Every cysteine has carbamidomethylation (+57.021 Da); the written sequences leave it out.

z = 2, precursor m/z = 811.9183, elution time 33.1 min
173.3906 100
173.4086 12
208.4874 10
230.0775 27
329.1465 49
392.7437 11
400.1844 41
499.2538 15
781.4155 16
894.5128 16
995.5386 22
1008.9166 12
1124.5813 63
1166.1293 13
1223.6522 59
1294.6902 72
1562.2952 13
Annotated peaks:
- 781.4155: y6
- 995.5386: y8
- 1124.5813: y9
- 1223.6522: y10
- 1294.6902: y11
- 230.0775: b2
- 329.1465: b3
- 400.1844: b4
- 499.2538: b5
Sequences that fit:
- NDVAVETITLQYEK - 0.90
Modified residues: none | Elemental formula: C71H115N17O26 | Calculated monoisotopic mass: 1621.8199 Da | Precursor mass error: +1.3 ppm | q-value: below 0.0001 | From protein: T4-like virus tail tube protein gp19 (FEAC_09130, A0A0D8FVS7) | Position in protein: 142-155 | Neutral mass: 1621.822 Da | Termini: one end was not made by the enzyme

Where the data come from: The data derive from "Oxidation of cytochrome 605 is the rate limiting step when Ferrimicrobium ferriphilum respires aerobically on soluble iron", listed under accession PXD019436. Biological source: Ferrimicrobium acidiphilum DSM 19497. Sample conditions: run type: fraction series; strain: DSM 19497; material: cells; fraction: basic reverse phase fraction 06. Protein digestion was performed with trypsin. Instrument: Orbitrap Fusion; fragmentation: HCD.